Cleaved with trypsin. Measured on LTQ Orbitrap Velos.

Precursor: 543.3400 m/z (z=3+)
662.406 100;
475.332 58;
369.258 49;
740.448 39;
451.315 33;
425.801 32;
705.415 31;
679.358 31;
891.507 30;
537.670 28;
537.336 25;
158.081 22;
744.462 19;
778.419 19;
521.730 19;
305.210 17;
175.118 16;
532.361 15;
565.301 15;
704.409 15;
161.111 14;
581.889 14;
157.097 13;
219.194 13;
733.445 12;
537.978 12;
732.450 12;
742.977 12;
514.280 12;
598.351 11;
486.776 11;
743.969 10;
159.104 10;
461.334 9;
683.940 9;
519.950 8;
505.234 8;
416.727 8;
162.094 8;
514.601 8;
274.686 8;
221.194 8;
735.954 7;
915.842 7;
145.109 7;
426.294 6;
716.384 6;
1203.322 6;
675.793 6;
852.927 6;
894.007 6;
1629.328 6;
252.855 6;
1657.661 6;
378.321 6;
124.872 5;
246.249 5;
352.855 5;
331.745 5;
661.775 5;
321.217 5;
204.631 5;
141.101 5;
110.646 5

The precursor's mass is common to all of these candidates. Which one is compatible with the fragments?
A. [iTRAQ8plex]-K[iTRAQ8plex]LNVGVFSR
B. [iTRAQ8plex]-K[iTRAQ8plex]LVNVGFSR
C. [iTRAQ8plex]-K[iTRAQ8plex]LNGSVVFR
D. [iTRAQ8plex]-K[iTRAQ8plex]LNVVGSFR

The answer is B, [iTRAQ8plex]-K[iTRAQ8plex]LVNVGFSR. Matching b and y ions: 8 for A, 11 for B, 5 for C and 8 for D.

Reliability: very high, 99%
Fragment matches: [(475.332, "b3++"), (369.258, "b1++"), (425.801, "b2++"), (679.358, "y6"), (891.507, "y8"), (537.670, "precursor-NH3+++"), (537.336, "precursor-H2O+++"), (778.419, "y7"), (305.210, "whole tag"), (175.118, "y1"), (532.361, "b4++"), (565.301, "y5"), (581.889, "b5++"), (683.940, "b7++")]